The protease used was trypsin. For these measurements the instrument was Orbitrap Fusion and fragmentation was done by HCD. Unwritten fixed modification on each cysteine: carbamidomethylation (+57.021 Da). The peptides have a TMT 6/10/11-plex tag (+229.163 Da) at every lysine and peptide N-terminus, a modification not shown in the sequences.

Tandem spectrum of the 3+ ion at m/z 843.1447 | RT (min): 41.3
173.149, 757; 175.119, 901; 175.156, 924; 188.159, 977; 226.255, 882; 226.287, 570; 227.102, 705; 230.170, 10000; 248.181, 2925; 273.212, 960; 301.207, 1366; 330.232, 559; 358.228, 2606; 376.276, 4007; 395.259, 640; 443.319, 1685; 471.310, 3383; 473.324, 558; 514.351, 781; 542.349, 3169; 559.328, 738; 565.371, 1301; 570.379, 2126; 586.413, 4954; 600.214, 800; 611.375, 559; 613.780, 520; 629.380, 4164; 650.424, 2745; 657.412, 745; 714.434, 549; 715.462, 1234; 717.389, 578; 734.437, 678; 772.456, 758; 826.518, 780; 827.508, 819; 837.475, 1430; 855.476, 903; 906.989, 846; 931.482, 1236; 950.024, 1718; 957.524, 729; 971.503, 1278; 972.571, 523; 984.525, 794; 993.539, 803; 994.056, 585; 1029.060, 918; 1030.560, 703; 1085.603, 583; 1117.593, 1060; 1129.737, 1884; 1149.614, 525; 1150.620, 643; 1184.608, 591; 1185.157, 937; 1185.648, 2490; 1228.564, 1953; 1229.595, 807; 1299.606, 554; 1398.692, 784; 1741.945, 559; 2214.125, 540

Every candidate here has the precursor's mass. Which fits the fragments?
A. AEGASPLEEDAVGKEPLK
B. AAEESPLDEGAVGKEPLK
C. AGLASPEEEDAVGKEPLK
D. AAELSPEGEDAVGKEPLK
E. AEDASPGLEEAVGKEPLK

The answer is AGLASPEEEDAVGKEPLK, option C.

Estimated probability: 99%
Ions assigned:
- 376.276: y1
- 586.413: y3
- 715.462: y4
- 1129.737: y6
- 565.371: y6++
- 650.424: y8++
- 772.456: y10++
- 950.024: y13++
- 993.539: y14++
- 1029.060: y15++
- 1085.603: y16++
- 301.207: b1
- 358.228: b2
- 471.310: b3
- 542.349: b4
- 629.380: b5
- 855.476: b7
- 984.525: b8
- 1398.692: b12
- 906.989: b14++
- 971.503: b15++
- 611.375: b5-H2O
- 273.212: a1
- 330.232: a2
- 443.319: a3
- 514.351: a4
- 837.475: parent-NH3+++
- 227.102: internal PE
- 600.214: internal PEEED
- 230.170: cleaved tag